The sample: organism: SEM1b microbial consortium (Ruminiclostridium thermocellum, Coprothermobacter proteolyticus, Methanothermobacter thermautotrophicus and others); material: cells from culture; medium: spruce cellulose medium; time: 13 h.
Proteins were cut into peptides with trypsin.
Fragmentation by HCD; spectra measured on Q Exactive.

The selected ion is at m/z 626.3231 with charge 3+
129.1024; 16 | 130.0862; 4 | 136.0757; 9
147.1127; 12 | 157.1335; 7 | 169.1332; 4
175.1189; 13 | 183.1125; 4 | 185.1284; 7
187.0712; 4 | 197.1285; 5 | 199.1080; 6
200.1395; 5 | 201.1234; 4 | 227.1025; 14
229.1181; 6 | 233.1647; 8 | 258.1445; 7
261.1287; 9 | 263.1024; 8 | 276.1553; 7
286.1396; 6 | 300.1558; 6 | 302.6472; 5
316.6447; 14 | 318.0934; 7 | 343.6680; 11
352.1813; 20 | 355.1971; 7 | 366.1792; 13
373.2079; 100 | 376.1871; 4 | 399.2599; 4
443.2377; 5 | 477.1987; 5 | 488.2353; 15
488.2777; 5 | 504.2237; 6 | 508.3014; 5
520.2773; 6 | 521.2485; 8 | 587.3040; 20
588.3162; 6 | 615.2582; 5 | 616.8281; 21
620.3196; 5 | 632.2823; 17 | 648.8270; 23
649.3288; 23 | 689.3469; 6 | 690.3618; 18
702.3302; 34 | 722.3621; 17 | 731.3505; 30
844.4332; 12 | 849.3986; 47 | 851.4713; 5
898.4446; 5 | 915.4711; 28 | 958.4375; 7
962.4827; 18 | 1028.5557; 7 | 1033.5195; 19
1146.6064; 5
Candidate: KNNM[Oxidation]QVLALFDVDPEK
Confidence: almost certain, 99%
Molecular formula: C82H133N21O27S | Theoretical neutral mass: 1875.9400 Da | Mass error: +3.9 ppm | Explained intensity: 65% | Cleavages seen: 12 of 15 | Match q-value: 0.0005 | Protein: Redox-sensing transcriptional repressor Rex (rex, B5Y7X4)
Peak assignments:
129.1024 y1-H2O
130.0862 y1-NH3
147.1127 y1
157.1335 internal LA-CO
185.1284 internal LA
199.1080 internal PE-CO
227.1025 internal PE
258.1445 y2-H2O
263.1024 internal FD
276.1553 y2
316.6447 b5++
355.1971 y3-H2O
366.1792 b6++
373.2079 y3
376.1871 internal LFD
477.1987 internal FDVD
488.2353 y4
504.2237 b4
587.3040 y5
588.3162 b10++
615.2582 b5-NH3
620.3196 p-H2O+++
632.2823 b5
702.3302 y6
731.3505 b6
844.4332 b7
849.3986 y7
851.4713 b8-CH4SO
898.4446 b8-NH3
915.4711 b8
962.4827 y8
1028.5557 b9
1033.5195 y9
1146.6064 y10